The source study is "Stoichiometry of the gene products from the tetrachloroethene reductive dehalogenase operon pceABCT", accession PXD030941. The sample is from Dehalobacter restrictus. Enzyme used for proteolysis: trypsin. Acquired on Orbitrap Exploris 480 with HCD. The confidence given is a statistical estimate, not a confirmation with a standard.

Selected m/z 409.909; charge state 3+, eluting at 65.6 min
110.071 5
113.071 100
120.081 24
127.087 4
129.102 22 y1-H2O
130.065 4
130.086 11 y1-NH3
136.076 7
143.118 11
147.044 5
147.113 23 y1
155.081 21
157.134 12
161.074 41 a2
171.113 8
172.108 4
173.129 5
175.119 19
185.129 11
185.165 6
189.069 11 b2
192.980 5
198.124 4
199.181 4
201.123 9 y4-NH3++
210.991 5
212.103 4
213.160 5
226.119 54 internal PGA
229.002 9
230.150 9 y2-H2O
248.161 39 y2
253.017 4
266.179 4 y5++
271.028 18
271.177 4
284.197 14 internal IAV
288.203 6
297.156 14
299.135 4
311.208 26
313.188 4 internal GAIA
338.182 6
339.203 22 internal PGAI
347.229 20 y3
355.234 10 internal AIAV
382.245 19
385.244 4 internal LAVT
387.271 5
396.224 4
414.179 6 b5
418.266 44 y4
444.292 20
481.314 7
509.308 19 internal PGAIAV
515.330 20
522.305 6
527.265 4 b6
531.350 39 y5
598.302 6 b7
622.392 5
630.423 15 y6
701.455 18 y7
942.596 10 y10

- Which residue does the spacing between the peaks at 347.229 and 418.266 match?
  Observed difference: 71.037. Matching residue: alanine (A). Residue mass: 71.037.

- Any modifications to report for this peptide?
  Modifications to report: none.

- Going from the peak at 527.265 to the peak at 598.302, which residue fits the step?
  Between the peaks lies a gap of 71.037, matching alanine (A), for which the residue mass is 71.037.

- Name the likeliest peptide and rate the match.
  GMPGAIAVLAVTK (firm, 99%)

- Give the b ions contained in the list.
  b2, b5, b6 and b7.

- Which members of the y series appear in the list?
  y1, y2, y3, y4, y5, y6, y7 and y10.

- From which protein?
  Fructose-1,6-bisphosphatase (glpX, A0A857DK55), residues 96 to 108.